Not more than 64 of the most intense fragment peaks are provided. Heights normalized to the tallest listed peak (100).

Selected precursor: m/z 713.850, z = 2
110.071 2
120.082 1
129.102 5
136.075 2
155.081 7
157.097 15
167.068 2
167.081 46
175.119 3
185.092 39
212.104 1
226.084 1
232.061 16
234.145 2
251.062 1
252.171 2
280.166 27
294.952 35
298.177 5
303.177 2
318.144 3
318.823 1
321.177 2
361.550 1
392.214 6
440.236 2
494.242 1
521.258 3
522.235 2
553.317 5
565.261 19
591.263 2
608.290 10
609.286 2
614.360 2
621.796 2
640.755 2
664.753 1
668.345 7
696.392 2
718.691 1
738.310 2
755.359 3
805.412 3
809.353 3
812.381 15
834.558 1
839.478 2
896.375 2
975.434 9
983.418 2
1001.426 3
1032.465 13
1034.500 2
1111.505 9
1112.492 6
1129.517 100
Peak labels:
m/z 234.145: y2 +SK
m/z 321.177: y3 +S
m/z 392.214: y4 +A
m/z 521.258: y5 +E
m/z 608.290: y6 +S
m/z 755.359: y7 +F
m/z 812.381: y8 +G
m/z 975.434: y9 +Y
m/z 1032.465: y10 +G
m/z 1129.517: y11 +P
m/z 565.261: y11(2+)
m/z 185.092: b2 +PS
m/z 298.177: b3 +I
m/z 129.102: y1-18
m/z 591.263: y6-17
m/z 1111.505: y11-18
m/z 1112.492: y11-17
m/z 167.081: b2-18
m/z 280.166: b3-18
m/z 157.097: a2
m/z 155.081: PG internal
m/z 318.144: PGY internal
m/z 522.235: PGYGF internal
m/z 120.082: imm F
m/z 136.075: imm Y
Proposed peptides:
1. PSIPGYGFSEASSK, probability 0.90
Mods: none
Monoisotopic mass: 1425.6776 Da
Matched intensity: 75%
Protein: Epoxide hydrolase 1 (EPHX1, P07099)
Position in protein: 183-196

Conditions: The sample was obtained from Homo sapiens. Fragment ions were generated by HCD.